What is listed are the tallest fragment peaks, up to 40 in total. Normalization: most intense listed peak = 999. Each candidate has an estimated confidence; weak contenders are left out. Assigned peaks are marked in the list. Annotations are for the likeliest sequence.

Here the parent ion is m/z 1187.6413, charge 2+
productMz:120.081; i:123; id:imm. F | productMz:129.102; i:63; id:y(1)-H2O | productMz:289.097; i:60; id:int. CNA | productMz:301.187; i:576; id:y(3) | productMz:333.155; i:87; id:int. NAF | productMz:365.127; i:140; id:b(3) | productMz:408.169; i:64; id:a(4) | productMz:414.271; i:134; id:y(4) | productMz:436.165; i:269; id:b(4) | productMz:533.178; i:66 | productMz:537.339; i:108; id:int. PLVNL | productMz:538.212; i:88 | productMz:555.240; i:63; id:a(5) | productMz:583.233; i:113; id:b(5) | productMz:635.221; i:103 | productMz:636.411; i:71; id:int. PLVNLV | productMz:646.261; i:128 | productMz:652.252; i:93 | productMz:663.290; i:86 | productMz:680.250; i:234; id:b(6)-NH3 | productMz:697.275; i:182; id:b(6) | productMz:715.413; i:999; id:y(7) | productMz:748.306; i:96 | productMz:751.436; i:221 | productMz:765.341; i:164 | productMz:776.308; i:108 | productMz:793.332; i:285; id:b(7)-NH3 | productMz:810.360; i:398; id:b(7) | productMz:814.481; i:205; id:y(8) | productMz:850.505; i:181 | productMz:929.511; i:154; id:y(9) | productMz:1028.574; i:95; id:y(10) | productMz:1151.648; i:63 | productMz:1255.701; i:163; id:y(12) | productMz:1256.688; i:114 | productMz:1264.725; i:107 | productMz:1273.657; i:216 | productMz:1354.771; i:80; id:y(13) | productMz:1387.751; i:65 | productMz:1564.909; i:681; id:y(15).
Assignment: FCNAFNIPLVNLVDVPGFLPGK
How sure: very high
Mods: none | Precursor mass error: +5.3 ppm | Matched intensity: 74% | Backbone bonds with an ion: 13 of 21 | Species: Akkermansia muciniphila | Observed mass: 2373.268 Da | Residues whose order the peaks leave open: F1-N3, P8-L9, N11-L12, P16-F18, P20-K22

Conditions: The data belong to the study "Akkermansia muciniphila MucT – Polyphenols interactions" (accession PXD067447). This one is from Akkermansia muciniphila ATCC BAA-835. Experimental condition: strain: MucT (ATCC BAA-835); material: cells; medium: basal medium; treatment: vehicle control; time: 12 h. The proteins were cleaved with trypsin. Acquisition: HCD on Orbitrap Exploris 480.